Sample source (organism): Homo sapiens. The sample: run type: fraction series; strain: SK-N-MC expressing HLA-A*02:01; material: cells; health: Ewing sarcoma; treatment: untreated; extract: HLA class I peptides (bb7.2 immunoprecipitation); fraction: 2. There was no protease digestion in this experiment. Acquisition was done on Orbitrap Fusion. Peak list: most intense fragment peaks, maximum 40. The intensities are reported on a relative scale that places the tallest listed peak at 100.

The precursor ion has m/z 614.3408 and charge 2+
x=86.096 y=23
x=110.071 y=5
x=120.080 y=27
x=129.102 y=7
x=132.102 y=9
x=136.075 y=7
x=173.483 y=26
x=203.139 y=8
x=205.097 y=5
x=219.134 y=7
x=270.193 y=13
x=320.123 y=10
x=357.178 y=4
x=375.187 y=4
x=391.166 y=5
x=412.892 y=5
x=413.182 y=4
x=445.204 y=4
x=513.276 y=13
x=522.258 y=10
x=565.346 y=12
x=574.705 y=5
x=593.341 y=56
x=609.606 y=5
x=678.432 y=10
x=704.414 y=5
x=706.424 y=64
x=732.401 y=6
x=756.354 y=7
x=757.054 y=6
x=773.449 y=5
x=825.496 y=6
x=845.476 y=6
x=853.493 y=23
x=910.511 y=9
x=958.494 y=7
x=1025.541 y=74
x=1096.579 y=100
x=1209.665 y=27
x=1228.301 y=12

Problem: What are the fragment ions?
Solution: 86.096 is immonium L/I | 120.080 is immonium F | 132.102 is y1 | 203.139 is y2 | 205.097 is internal FG | 270.193 is b2 | 320.123 is internal FGD | 357.178 is y4-H2O | 375.187 is y4 | 513.276 is b9^2+ | 522.258 is y5 | 565.346 is a5 | 593.341 is b5 | 678.432 is a6 | 706.424 is b6 | 825.496 is a7 | 853.493 is b7 | 910.511 is b8 | 958.494 is y9 | 1025.541 is b9 | 1096.579 is b10

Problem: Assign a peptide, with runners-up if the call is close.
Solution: {"RLPPEIFGDAL": "99%"}

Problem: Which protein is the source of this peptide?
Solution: Bromodomain adjacent to zinc finger domain protein 1A (BAZ1A, Q9NRL2), residues 419 to 429.

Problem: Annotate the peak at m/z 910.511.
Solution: The identity of the m/z 910.511 peak is b8: the first 8 residues (RLPPEIFG), charge 1+.

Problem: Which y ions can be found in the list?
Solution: y1, y2, y4, y5 and y9.

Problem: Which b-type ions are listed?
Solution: b2, b5, b6, b7, b8, b9 and b10.